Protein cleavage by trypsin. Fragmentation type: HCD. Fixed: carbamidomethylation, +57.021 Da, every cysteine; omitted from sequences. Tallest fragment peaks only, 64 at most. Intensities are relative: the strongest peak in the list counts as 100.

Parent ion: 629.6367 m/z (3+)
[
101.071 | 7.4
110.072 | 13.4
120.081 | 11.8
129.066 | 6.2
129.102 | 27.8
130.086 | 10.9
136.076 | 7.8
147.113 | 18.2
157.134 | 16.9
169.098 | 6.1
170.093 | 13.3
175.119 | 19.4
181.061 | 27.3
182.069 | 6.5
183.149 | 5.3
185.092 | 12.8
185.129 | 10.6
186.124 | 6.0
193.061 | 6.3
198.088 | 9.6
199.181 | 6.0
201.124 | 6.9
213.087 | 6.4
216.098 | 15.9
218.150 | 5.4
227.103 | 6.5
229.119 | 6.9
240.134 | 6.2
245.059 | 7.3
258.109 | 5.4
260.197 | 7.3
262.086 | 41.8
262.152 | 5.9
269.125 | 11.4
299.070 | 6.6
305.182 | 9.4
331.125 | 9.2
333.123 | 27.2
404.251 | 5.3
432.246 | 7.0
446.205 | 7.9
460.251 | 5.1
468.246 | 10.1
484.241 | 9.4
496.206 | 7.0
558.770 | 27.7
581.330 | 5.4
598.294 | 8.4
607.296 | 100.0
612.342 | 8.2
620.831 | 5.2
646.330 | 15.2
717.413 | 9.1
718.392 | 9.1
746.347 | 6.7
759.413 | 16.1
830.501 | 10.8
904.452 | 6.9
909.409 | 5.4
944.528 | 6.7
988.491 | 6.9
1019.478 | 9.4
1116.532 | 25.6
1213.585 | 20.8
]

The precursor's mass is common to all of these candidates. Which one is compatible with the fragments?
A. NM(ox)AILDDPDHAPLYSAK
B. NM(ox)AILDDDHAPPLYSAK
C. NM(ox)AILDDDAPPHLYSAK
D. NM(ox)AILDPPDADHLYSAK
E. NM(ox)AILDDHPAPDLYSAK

D, which is NM(ox)AILDPPDADHLYSAK. Count the b and y ions that match: 10 for A, 10 for B, 11 for C, 15 for D and 10 for E.

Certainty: 99%
Interpreted peaks: 607.296 = y11^2+; 262.086 = b2; 129.102 = y1-H2O; 558.770 = y10^2+; 333.123 = b3; 1116.532 = y10; 1213.585 = y11; 147.113 = y1; 157.134 = int. AI-CO; 110.072 = imm H; 185.092 = int. DP-CO; 269.125 = b3-CH4SO; 130.086 = y1-NH3; 185.129 = int. AI; 468.246 = y4; 198.088 = b2-CH4SO; 305.182 = y3; 1019.478 = y9; 718.392 = y6; 598.294 = y11-H2O^2+; 446.205 = b4; 136.076 = imm Y; 245.059 = b2-NH3; 496.206 = int. PPDAD; 229.119 = int. LD; 904.452 = y8; 201.124 = y2-NH3; 213.087 = int. DP; 581.330 = y5; 218.150 = y2